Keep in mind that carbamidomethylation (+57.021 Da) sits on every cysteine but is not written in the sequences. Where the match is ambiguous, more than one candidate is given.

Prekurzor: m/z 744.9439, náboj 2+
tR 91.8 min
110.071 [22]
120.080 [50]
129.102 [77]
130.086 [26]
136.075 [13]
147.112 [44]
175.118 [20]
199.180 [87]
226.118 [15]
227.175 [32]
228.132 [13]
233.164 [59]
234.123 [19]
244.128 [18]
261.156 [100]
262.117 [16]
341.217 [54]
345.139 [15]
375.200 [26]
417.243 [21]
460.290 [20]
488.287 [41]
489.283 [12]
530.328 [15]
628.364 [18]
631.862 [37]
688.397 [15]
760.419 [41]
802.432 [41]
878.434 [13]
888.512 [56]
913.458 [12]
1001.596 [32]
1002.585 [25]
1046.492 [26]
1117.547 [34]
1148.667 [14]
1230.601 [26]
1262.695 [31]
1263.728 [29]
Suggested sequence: LINFLKTELGVNK, very strong
PTMs: none
Molecular formula: C69H117N17O19
Matched intensity: 70%
Taxon: Bacillus atrophaeus
Order taken from the database: T7-E8, G10-V11
Identified fragments: 147.112 y1 | 261.156 y2 | 417.243 y4 | 530.328 y5 | 760.419 y7 | 888.512 y8 | 1001.596 y9 | 1148.667 y10 | 1262.695 y11 | 631.862 y11^2 | 688.397 y12^2 | 227.175 b2 | 341.217 b3 | 488.287 b4 | 129.102 y1-H2O | 130.086 y1-NH3 | 244.128 y2-NH3 | 199.180 a2 | 460.290 a4 | 228.132 internal-IN | 234.123 internal-NF-CO | 262.117 internal-NF | 375.200 internal-INF | 120.080 imm(F)

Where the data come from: Organism: Bacillus atrophaeus ATCC 9372. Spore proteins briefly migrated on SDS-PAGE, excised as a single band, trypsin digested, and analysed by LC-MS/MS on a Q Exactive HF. Sample details: strain: ATCC 9372; material: spores; extract: SDS-PAGE single band, trypsin digest. Proteolytic enzyme: trypsin. The instrument used was Q Exactive HF.